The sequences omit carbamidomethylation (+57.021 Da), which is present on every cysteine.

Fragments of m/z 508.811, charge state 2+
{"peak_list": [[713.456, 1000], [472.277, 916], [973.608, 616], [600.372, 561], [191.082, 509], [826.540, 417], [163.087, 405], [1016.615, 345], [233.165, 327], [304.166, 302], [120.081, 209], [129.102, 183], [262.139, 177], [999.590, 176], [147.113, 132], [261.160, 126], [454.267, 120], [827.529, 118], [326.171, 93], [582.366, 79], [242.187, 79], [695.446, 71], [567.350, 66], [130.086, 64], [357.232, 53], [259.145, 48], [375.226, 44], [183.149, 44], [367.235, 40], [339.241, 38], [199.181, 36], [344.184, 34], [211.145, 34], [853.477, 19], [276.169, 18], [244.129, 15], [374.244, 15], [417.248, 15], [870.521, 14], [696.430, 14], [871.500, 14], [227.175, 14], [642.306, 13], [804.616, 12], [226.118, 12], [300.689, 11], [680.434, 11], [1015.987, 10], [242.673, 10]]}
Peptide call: (+43.01)-FIIKPIDK (confidence 0.90)
Mods: carbamylation on the N-terminus | Explained intensity: 78% | Cleavages seen: 7 of 7 | Measured neutral mass: 1015.607 Da
Fragment ions: 147.113 (y(1)); 262.139 (y(2)); 375.226 (y(3)); 472.277 (y(4)); 600.372 (y(5)); 300.689 (y(5)++); 713.456 (y(6)); 357.232 (y(6)++); 826.540 (y(7)); 191.082 (b(1)); 304.166 (b(2)); 417.248 (b(3)); 129.102 (y(1)-H2O); 130.086 (y(1)-NH3); 244.129 (y(2)-H2O); 454.267 (y(4)-H2O); 582.366 (y(5)-H2O); 695.446 (y(6)-H2O); 696.430 (y(6)-NH3); 853.477 (b(7)-NH3); 163.087 (a(1)); 276.169 (a(2)); 1016.615 (parent); 183.149 (PI-CO internal); 199.181 (II-CO internal); 211.145 (PI internal); 227.175 (II internal); 242.187 (IK internal); 326.171 (PID internal); 339.241 (IKP internal); 120.081 (F immonium)

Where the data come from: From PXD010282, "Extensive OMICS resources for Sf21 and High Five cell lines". Species listed for the study: Spodoptera frugiperda and Trichoplusia ni. Conditions of this sample: strain: High Five; material: cells; extract: tryptic peptides, high pH reversed-phase prefractionated; method: MaxQuant Andromeda peak list, HCD FTMS. The digestion used trypsin. Where isotope peaks gave a fragment's charge, it was converted to its singly charged m/z.